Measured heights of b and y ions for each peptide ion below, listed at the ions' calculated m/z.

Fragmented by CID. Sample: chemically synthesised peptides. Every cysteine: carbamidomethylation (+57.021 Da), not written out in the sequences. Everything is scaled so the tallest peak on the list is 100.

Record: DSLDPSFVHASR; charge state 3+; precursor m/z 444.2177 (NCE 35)
{175.1190, 8} <y1+>
{203.0663, 14} <b2+>
{235.6271, 1} <y4++>
{316.1503, 4} <b3+>
{333.1881, 3} <y3+>
{358.6956, 3} <y6++>
{402.2116, 5} <y7++>
{431.1772, 19} <b4+>
{450.7379, 100} <y8++>
{470.2470, 6} <y4+>
{499.7325, 2} <b9++>
{508.2514, 96} <y9++>
{564.7935, 69} <y10++>
{569.3154, 3} <y5+>
{716.3839, 2} <y6+>

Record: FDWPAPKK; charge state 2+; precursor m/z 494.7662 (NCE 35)
{147.1128, 2} <y1+>
{263.1026, 20} <b2+>
{275.2078, 1} <y2+>
{363.7185, 52} <y6++>
{372.2605, 15} <y3+>
{421.2320, 7} <y7++>
{443.2976, 9} <y4+>
{449.1819, 23} <b3+>
{540.3504, 100} <y5+>
{546.2347, 4} <b4+>
{617.2719, 6} <b5+>
{714.3246, 1} <b6+>
{726.4297, 44} <y6+>
{841.4567, 8} <y7+>
{842.4196, 7} <b7+>

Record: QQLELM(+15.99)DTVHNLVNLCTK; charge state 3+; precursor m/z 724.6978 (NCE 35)
{248.1605, 2} <y2+>
{257.1244, 2} <b2+>
{367.6969, 1} <y6++>
{370.2085, 2} <b3+>
{408.1911, 5} <y3+>
{481.2604, 5} <y8++>
{499.2511, 1} <b4+>
{521.2752, 4} <y4+>
{549.7899, 28} <y9++>
{599.3240, 3} <y10++>
{606.2899, 2} <b10++>
{612.3351, 2} <b5+>
{635.3181, 23} <y5+>
{649.8479, 29} <y11++>
{663.3113, 3} <b11++>
{707.3614, 54} <y12++>
{719.8534, 4} <b12++>
{734.3865, 23} <y6+>
{780.8791, 55} <y13++>
{837.4211, 100} <y14++>
{847.4706, 8} <y7+>
{874.3975, 9} <b7+>
{882.9511, 1} <b15++>
{901.9424, 58} <y15++>
{958.4844, 50} <y16++>
{961.5135, 16} <y8+>
{962.9664, 7} <b16++>
{975.4452, 1} <b8+>
{1013.4902, 2} <b17++>
{1022.5137, 3} <y17++>
{1098.5724, 7} <y9+>

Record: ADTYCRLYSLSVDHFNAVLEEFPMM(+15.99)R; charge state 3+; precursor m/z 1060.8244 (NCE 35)
{453.1948, 2} <y3+>
{550.2476, 28} <y4+>
{611.2130, 5} <b5+>
{697.3160, 28} <y5+>
{750.3547, 5} <y12++>
{767.3141, 5} <b6+>
{772.8561, 5} <b13++>
{818.8842, 33} <y13++>
{826.3586, 26} <y6+>
{841.3856, 42} <b14++>
{876.3976, 9} <y14++>
{880.3982, 12} <b7+>
{914.9198, 33} <b15++>
{925.9318, 26} <y15++>
{955.4012, 42} <y7+>
{969.4479, 19} <y16++>
{971.9412, 65} <b16++>
{1007.4598, 100} <b17++>
{1025.9899, 12} <y17++>
{1043.4615, 56} <b8+>
{1068.4852, 21} <y8+>
{1069.5059, 14} <y18++>
{1113.5360, 60} <b19++>
{1130.4935, 7} <b9+>
{1151.0376, 7} <y19++>
{1167.5537, 35} <y9+>
{1178.0574, 56} <b20++>
{1207.5796, 7} <y20++>
{1238.5908, 19} <y10+>
{1242.5786, 60} <b21++>
{1243.5776, 49} <b10+>
{1285.6301, 2} <y21++>
{1316.1128, 56} <b22++>
{1330.6096, 7} <b11+>
{1352.6337, 35} <y11+>
{1364.6393, 7} <b23++>
{1365.6455, 5} <y22++>
{1429.6780, 19} <b12+>
{1430.1594, 19} <b24++>
{1447.1771, 7} <y23++>
{1499.7021, 21} <y12+>
{1503.6771, 14} <b25++>
{1544.7050, 47} <b13+>
{1681.7639, 5} <b14+>

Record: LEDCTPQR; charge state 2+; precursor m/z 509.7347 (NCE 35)
{175.1190, 3} <y1+>
{243.1339, 34} <b2+>
{303.1775, 1} <y2+>
{358.1609, 13} <b3+>
{388.6714, 3} <y6++>
{400.2303, 44} <y3+>
{453.1927, 3} <y7++>
{501.2780, 40} <y4+>
{518.1915, 3} <b4+>
{619.2392, 11} <b5+>
{661.3086, 19} <y5+>
{776.3356, 100} <y6+>
{844.3505, 4} <b7+>
{905.3782, 8} <y7+>

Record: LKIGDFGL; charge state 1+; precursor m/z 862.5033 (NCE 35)
{242.1863, 3} <b2+>
{336.1918, 5} <y3+>
{355.2704, 11} <b3+>
{412.2918, 6} <b4+>
{451.2187, 1} <y4+>
{508.2402, 13} <y5+>
{527.3188, 48} <b5+>
{621.3243, 57} <y6+>
{674.3872, 74} <b6+>
{731.4086, 100} <b7+>
{749.4192, 21} <y7+>